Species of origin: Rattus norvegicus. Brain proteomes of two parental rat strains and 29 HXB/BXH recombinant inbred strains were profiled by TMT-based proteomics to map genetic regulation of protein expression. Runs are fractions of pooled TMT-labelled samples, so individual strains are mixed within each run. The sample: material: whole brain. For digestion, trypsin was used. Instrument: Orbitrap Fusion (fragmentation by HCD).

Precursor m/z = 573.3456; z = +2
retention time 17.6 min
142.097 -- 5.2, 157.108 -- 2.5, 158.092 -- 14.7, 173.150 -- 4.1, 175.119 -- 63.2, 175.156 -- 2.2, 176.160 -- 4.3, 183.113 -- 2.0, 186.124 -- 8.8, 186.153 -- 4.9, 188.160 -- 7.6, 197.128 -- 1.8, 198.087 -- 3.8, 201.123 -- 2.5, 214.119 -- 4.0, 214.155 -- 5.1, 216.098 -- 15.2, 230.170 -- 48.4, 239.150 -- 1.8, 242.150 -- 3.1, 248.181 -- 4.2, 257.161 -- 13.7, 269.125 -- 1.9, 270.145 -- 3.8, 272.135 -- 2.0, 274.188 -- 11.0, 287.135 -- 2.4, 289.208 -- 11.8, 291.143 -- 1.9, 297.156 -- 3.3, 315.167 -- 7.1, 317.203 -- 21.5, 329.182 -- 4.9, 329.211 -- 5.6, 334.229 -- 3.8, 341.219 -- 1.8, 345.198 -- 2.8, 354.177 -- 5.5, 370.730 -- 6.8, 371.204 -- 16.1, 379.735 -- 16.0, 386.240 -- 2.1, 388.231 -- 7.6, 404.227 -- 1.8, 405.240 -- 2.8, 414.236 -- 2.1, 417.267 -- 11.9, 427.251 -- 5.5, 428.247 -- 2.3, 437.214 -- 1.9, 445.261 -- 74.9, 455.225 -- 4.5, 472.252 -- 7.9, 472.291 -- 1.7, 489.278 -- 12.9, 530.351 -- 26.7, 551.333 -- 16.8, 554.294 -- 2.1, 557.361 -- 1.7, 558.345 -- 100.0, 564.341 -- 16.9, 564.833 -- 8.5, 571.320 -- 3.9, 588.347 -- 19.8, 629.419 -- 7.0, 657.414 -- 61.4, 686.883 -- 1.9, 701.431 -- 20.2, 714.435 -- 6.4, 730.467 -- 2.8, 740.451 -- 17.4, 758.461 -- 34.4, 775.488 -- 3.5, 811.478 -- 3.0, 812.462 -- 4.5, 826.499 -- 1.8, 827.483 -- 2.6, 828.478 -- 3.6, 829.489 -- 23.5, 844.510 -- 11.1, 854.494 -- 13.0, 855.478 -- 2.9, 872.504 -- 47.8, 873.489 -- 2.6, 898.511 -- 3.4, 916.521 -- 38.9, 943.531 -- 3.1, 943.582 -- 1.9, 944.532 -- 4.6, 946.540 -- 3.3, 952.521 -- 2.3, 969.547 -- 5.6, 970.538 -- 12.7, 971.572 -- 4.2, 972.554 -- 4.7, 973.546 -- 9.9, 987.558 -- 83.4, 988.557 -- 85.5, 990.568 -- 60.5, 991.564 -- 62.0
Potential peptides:
1. [TMT6plex]-SQIVTNVR 0.99
Modifications: a TMT 6/10/11-plex tag on the N-terminus | Elemental formula: C46[13C]4H89N14[15N]O15 | Calculated mass: 1144.6767 Da | Error: -0.1 ppm | Share of listed intensity explained: 60% | Neutral mass: 1144.677 Da
Ion assignments:
ion	m/z
y1	175.12
y2	274.19
y3	388.23
y4	489.28
y5	588.35
y6	701.43
y7	829.49
b1	317.20
b2	445.26
b3	558.35
b4	657.41
b5	758.46
b6	872.50
b7	971.57
y1-H2O	157.11
y1-NH3	158.09
y2-NH3	257.16
y3-NH3	371.20
y4-NH3	472.25
y5-NH3	571.32
y7-H2O	811.48
y7-NH3	812.46
b2-H2O	427.25
b5-H2O	740.45
b6-H2O	854.49
b6-NH3	855.48
a1	289.21
a2	417.27
a3	530.35
a4	629.42
a5	730.47
a6	844.51
a7	943.58
prec-H2O++	564.34
prec-NH3++	564.83
int(VT-H2O)	183.11
int(NV-CO)	186.12
int(TN-H2O)	198.09
int(VT)	201.12
int(NV)	214.12
int(QI-CO)	214.16
int(TN)	216.10
int(QI)	242.15
int(VTN-H2O)	297.16
int(VTN)	315.17
int(QIV)	341.22
int(VTNV)	414.24
tag ion	230.17